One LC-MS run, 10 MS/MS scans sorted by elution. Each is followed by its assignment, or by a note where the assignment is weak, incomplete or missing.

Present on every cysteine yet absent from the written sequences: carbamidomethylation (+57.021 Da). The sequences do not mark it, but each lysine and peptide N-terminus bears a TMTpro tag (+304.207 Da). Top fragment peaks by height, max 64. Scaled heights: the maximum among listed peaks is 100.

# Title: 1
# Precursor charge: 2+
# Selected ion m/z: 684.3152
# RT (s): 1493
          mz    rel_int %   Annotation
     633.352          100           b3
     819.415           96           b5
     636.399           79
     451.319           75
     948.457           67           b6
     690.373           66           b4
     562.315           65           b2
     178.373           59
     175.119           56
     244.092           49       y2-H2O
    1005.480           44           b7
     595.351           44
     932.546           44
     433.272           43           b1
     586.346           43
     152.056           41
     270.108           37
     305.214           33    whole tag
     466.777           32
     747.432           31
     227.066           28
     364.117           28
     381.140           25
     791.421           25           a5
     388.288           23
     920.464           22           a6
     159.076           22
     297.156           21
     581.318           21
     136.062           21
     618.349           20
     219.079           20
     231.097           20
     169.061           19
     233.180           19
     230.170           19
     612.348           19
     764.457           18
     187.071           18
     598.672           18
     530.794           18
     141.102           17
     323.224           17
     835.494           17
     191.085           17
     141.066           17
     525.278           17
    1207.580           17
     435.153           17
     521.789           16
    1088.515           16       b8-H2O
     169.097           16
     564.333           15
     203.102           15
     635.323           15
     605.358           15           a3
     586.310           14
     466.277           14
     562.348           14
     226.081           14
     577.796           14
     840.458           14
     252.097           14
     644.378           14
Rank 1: QEAGEEGTEN
Confidence: 99%
Share of listed intensity explained: 34%; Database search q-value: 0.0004; Neutral mass: 1366.616 Da

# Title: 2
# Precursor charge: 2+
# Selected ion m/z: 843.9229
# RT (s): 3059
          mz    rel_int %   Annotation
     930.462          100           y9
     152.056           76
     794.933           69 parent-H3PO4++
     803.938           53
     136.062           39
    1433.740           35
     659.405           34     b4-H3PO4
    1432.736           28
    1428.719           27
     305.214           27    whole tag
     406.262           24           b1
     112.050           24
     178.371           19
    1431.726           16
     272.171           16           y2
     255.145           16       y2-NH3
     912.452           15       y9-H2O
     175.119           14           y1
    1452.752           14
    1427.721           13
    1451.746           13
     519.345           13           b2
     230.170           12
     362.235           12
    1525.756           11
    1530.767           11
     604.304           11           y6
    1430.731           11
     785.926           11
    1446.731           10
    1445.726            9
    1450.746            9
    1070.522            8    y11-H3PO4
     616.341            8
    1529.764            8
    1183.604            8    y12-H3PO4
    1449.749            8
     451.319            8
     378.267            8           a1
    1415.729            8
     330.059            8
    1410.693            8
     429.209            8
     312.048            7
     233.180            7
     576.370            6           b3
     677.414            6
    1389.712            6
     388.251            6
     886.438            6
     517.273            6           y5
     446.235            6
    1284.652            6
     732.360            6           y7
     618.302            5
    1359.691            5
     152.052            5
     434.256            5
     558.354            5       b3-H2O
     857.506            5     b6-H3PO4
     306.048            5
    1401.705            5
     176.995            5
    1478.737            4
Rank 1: TLGT[Phospho]PTQSGSTPR
Confidence: 90%
Next best: TLGTPT[Phospho]QSGSTPR (prob. 10%)
Share of listed intensity explained: 39%; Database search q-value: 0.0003; Neutral mass: 1685.831 Da

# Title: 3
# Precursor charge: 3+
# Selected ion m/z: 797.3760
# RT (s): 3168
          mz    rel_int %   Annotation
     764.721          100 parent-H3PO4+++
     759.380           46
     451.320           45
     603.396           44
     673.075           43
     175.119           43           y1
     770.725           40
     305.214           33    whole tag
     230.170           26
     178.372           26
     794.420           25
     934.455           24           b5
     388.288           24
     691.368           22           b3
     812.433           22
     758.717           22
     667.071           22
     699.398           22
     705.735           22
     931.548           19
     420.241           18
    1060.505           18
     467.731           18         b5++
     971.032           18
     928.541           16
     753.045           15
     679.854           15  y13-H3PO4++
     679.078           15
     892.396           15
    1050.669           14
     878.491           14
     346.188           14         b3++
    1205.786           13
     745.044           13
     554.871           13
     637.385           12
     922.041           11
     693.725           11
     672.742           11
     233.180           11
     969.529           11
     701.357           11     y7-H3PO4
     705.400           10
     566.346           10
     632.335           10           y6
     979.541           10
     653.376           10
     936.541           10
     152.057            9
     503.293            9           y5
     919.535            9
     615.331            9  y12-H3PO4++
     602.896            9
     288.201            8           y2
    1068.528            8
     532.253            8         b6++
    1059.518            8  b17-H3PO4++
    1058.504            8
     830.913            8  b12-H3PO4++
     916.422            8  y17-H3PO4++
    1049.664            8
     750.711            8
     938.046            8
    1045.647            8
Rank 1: RDDQDEVSSVRS[Phospho]EGGTIR
Confidence: 75%
Next best: RDDQDEVSS[Phospho]VRSEGGTIR (prob. 15%); RDDQDEVS[Phospho]SVRSEGGTIR (prob. 10%)
Neutral mass: 2389.106 Da

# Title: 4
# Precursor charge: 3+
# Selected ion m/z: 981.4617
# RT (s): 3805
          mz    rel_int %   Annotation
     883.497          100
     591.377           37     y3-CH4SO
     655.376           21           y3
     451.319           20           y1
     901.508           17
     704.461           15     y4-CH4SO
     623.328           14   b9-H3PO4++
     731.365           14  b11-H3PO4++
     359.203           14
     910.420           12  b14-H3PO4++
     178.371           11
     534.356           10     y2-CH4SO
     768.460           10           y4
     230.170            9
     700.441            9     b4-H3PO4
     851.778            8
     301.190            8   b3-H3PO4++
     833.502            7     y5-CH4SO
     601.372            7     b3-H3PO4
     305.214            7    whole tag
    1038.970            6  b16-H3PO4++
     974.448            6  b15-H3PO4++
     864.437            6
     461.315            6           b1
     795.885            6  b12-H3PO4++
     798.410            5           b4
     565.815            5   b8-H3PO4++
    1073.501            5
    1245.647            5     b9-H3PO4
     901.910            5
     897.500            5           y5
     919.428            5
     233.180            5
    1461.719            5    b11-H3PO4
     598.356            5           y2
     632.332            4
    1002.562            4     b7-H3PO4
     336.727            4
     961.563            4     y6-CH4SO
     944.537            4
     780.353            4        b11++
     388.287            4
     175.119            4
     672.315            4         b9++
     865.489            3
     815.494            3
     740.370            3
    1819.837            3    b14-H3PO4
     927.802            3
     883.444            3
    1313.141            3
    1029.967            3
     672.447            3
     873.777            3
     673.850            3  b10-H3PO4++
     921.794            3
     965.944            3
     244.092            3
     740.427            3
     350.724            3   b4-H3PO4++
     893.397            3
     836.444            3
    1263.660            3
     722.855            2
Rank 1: RAS[Phospho]VSTNQDTDENDQELGM[Oxidation]K
Confidence: 99%
Share of listed intensity explained: 51%; Neutral mass: 2941.363 Da

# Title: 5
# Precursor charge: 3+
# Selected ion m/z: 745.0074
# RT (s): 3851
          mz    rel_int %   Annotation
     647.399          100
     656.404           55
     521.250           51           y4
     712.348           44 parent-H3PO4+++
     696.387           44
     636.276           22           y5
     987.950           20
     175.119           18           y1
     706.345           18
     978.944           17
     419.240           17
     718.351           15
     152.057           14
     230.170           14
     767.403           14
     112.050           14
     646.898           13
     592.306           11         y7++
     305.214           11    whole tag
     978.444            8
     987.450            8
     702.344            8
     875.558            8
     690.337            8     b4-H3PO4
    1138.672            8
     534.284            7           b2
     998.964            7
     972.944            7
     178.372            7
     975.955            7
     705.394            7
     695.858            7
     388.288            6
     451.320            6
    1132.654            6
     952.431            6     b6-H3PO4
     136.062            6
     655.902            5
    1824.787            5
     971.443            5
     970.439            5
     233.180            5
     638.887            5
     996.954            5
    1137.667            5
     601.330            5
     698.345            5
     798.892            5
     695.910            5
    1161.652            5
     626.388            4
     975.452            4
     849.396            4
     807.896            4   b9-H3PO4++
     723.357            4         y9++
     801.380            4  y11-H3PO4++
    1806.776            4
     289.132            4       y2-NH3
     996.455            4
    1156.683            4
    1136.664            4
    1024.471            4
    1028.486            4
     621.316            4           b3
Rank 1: DNSS[Phospho]FDKDDSQMR
Confidence: 95%
Share of listed intensity explained: 26%; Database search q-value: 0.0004; Neutral mass: 2232.000 Da

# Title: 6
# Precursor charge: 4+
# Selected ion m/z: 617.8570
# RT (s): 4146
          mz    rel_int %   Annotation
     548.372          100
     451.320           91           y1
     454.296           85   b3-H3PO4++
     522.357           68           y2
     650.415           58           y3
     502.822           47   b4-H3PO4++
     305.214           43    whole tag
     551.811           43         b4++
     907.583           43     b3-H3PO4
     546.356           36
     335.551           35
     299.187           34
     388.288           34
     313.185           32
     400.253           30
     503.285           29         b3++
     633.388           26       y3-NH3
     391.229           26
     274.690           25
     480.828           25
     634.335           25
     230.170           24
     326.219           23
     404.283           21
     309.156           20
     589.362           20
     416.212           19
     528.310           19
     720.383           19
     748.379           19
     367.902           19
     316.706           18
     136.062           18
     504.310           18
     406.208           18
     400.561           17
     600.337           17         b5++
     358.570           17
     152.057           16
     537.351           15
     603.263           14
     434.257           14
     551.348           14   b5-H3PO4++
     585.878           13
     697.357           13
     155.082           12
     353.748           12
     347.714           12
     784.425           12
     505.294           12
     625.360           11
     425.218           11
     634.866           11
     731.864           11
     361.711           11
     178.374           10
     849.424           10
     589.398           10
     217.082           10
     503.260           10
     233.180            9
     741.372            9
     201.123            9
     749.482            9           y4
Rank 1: SKT[Phospho]PPPPPQTVQAK
Confidence: 75%
Next best: S[Phospho]KTPPPPPQTVQAK (prob. 25%)
Neutral mass: 2467.399 Da

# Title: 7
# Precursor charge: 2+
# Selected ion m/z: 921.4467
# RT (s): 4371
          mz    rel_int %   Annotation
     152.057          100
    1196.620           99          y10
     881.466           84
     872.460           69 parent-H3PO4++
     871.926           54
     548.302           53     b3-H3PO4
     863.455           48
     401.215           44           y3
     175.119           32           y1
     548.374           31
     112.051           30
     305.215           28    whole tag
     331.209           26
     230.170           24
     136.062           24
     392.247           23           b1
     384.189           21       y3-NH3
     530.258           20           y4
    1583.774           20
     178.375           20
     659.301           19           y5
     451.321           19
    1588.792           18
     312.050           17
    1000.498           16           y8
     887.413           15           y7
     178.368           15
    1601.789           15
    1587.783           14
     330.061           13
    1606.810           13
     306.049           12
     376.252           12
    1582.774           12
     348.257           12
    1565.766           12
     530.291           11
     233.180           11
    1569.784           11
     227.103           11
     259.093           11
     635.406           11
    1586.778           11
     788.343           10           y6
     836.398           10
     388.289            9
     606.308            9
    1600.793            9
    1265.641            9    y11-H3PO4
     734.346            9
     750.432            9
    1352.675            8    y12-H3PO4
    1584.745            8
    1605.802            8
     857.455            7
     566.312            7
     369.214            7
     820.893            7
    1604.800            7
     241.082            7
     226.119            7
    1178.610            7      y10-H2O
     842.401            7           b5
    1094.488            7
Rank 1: SSS[Phospho]PVLVEEEPER
Confidence: 95%
Share of listed intensity explained: 36%; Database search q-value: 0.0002; Neutral mass: 1840.879 Da

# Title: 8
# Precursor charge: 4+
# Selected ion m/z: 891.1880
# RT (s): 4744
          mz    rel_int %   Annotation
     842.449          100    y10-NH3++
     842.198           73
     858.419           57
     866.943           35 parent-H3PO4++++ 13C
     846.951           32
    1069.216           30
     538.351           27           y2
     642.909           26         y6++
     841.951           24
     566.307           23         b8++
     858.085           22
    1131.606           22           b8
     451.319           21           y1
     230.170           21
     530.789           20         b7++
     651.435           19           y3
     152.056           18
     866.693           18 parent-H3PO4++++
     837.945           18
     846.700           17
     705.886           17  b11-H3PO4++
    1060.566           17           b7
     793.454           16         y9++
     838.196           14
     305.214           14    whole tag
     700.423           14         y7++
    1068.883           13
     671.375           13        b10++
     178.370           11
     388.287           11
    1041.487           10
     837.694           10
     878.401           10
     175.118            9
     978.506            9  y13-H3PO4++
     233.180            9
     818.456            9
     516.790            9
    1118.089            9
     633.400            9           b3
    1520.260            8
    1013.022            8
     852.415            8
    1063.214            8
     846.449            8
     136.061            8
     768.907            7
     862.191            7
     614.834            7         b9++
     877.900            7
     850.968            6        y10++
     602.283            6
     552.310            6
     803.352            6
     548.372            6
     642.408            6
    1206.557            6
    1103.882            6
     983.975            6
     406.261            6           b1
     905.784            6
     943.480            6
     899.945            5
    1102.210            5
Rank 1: TARPNSEAPLS[Phospho]GS[Phospho]EDADDSNKLSK
Confidence: 98%
Share of listed intensity explained: 43%; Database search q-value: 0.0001; Neutral mass: 3560.723 Da

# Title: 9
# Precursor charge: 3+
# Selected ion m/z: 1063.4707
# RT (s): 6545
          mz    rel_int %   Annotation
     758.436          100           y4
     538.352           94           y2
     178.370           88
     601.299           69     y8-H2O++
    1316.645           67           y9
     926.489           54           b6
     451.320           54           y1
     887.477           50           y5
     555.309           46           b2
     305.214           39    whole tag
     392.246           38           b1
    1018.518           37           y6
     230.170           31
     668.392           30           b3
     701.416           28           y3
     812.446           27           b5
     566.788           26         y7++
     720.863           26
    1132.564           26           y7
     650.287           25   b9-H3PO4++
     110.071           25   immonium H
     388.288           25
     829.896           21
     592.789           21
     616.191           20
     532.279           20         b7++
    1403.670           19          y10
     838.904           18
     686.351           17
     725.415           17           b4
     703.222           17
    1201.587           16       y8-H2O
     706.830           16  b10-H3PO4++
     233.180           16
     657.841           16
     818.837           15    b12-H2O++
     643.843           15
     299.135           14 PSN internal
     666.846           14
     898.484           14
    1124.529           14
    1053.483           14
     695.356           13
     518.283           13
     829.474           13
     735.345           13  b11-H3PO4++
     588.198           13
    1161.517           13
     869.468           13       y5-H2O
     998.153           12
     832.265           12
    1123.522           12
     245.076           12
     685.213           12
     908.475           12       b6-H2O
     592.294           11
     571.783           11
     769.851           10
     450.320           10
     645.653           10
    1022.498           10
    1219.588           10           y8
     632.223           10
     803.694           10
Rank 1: SYIGSNHS[Phospho]S[Phospho]LGSMSPSNMEGYSK
Confidence: 75%
Next best: SYIGSNHS[Phospho]SLGSMS[Phospho]PSNMEGYSK (prob. 10%); SYIGSNHSS[Phospho]LGSMS[Phospho]PSNMEGYSK (prob. 5%)
Neutral mass: 3187.390 Da

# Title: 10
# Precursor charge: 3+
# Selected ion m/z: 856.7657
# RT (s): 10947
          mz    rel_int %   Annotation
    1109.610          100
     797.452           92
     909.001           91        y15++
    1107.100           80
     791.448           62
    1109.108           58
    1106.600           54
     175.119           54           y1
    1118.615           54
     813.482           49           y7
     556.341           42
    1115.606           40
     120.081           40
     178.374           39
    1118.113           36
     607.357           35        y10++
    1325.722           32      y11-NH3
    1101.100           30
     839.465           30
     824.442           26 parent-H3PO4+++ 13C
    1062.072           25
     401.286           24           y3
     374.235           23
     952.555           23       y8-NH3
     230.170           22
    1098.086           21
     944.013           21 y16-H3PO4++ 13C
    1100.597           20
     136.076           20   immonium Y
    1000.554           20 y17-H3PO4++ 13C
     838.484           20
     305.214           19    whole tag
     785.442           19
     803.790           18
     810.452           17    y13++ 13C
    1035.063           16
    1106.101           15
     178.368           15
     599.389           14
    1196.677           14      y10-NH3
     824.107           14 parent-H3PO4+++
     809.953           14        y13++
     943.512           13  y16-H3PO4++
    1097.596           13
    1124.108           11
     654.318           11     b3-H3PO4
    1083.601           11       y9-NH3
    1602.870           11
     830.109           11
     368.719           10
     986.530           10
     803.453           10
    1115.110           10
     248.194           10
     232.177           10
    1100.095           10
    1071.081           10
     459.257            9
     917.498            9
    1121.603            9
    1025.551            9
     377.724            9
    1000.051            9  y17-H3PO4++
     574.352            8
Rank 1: S[Phospho]LS[Phospho]PTYIELMRPVSELIR
Confidence: 85%
Next best: another sequence or form (prob. 15%)
Share of listed intensity explained: 31%; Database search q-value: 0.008; Neutral mass: 2567.275 Da

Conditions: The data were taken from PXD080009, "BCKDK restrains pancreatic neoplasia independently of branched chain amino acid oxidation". Taxon: Mus musculus. Recorded for this sample: material: pancreas tissue; extract: phosphopeptide enrichment (Fe-NTA). Peptides were generated by digestion with trypsin. Fragmentation by HCD; spectra measured on Orbitrap Fusion Lumos.